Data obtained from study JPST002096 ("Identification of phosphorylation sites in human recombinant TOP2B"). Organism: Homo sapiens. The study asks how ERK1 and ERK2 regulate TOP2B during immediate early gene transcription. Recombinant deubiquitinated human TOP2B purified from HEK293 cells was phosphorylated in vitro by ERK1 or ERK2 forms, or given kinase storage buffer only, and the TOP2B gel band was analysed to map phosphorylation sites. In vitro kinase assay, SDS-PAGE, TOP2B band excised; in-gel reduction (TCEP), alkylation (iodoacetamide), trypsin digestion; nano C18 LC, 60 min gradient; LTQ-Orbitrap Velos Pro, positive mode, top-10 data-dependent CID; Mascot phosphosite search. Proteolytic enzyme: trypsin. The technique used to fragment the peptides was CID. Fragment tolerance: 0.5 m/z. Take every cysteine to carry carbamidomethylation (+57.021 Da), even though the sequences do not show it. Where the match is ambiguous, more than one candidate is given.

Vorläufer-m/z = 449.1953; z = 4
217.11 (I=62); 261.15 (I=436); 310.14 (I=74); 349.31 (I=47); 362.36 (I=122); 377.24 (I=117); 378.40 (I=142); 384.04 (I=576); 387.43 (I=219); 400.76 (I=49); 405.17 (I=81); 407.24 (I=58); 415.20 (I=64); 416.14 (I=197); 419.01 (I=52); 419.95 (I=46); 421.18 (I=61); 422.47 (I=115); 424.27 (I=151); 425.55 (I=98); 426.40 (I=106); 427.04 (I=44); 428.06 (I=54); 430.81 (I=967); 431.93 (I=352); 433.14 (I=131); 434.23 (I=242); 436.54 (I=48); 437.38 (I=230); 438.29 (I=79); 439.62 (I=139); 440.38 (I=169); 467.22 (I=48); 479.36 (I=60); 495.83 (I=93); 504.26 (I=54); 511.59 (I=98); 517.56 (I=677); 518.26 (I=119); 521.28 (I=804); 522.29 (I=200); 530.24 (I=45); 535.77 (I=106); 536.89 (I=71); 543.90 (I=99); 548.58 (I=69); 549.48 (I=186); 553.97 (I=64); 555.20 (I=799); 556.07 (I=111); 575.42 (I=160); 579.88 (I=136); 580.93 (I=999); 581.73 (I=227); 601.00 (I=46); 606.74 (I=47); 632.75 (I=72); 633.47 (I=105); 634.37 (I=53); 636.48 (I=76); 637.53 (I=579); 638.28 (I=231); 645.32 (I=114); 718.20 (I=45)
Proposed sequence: unassigned
Measured neutral mass: 1792.752 Da